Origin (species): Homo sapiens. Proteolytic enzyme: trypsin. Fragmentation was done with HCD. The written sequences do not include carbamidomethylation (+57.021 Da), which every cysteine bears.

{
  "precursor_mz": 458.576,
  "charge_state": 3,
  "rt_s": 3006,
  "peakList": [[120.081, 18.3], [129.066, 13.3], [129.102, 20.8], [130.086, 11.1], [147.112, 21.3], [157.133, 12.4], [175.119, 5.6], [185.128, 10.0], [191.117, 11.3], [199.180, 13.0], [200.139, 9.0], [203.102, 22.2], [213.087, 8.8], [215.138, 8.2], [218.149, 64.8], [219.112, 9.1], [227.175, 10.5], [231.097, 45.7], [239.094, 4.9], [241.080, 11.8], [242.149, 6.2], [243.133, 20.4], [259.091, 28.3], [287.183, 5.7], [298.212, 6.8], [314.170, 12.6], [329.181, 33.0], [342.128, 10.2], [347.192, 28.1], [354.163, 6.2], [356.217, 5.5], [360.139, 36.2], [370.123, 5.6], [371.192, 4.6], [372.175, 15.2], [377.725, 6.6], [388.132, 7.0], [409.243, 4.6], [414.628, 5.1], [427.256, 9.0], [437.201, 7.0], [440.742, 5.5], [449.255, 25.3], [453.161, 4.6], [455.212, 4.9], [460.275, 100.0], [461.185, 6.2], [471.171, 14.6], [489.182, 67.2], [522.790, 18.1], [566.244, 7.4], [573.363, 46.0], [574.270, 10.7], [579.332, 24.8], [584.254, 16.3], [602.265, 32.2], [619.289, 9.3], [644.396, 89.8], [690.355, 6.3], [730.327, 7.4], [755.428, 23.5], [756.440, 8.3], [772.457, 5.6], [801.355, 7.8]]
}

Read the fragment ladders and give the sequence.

The neutral mass is 1372.706 Da for the 3+ precursor at m/z 458.576.

y ladder (C-terminus first), start = water + proton (19.018):
y1 147.112: +128.094 = K
y2 218.149: +71.037 = A
y3 347.192: +129.043 = E
y4 460.275: +113.083 = L/I
y5 573.363: +113.088 = L/I
y6 644.396: +71.033 = A
y7 772.457: +128.061 = Q
How far from the last y ion to MH+? 601.26 = residues not identified by this step

Reading the b ions from the N-terminus, with a proton (1.007) as the start:
b2 231.097: +230.090 = a gap that may be E + T, or M + V (this step gives no order)
b3 360.139: +129.042 = E
b4 489.182: +129.043 = E
b5 602.265: +113.083 = L/I
b6 730.327: +128.062 = Q
b7 801.355: +71.028 = A

Sequence with mass gaps: {230.090}EELQALLEAK. Each L may be isoleucine.

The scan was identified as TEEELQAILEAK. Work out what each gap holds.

230.090 Da is TE, whose residues add up to 230.090.
Total: 1372.709 Da calculated, 1372.706 Da from the precursor.

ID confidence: 99%
Interpreted peaks: 147.11 -> y1, 218.15 -> y2, 347.19 -> y3, 460.28 -> y4, 573.36 -> y5, 287.18 -> y5 2+, 644.40 -> y6, 772.46 -> y7, 231.10 -> b2, 360.14 -> b3, 489.18 -> b4, 602.27 -> b5, 730.33 -> b6, 801.36 -> b7, 129.10 -> y1-H2O, 130.09 -> y1-NH3, 200.14 -> y2-H2O, 329.18 -> y3-H2O, 755.43 -> y7-NH3, 377.73 -> y7-H2O 2+, 213.09 -> b2-H2O, 342.13 -> b3-H2O, 471.17 -> b4-H2O, 584.25 -> b5-H2O, 203.10 -> a2, 461.19 -> a4, 574.27 -> a5, 157.13 -> int AI-CO, 185.13 -> int AI, 199.18 -> int IL-CO, 215.14 -> int EL-CO, 227.18 -> int IL, 241.08 -> int EE-H2O, 242.15 -> int LQ, 243.13 -> int EL, 259.09 -> int EE, 298.21 -> int AIL, 314.17 -> int LEA, 354.16 -> int EEL-H2O, 356.22 -> int ILE, 370.12 -> int EEE-H2O, 371.19 -> int ELQ, 372.18 -> int EEL, 388.13 -> int EEE, 427.26 -> int AILE